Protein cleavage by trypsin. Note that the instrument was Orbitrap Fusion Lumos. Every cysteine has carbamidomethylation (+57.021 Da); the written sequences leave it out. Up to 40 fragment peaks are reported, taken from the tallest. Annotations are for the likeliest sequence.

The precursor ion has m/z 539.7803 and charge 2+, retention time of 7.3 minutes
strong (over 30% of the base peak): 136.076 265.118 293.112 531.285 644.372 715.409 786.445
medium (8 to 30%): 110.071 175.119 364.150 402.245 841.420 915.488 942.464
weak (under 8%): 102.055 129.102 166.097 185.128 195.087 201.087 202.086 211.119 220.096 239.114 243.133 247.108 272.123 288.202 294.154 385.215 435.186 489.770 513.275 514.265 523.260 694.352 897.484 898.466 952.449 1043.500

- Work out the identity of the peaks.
  imm. E 102.055
imm. Y 136.076
y1 175.119
internal-AL 185.128
internal-EA 201.087
internal-LE 243.133
a2 265.118
internal-EAA 272.123
b2 293.112
b3 364.150
y4-17 385.215
y4 402.245
b4 435.186
y5-18 513.275
y5-17 514.265
y5 531.285
y6 644.372
y7 715.409
y8 786.445
y9-18 897.484
y9-17 898.466
y9 915.488

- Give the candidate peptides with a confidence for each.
  YEAALEGAVR
Confidence: almost certain

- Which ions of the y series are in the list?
  y1, y4, y5, y6, y7, y8 and y9.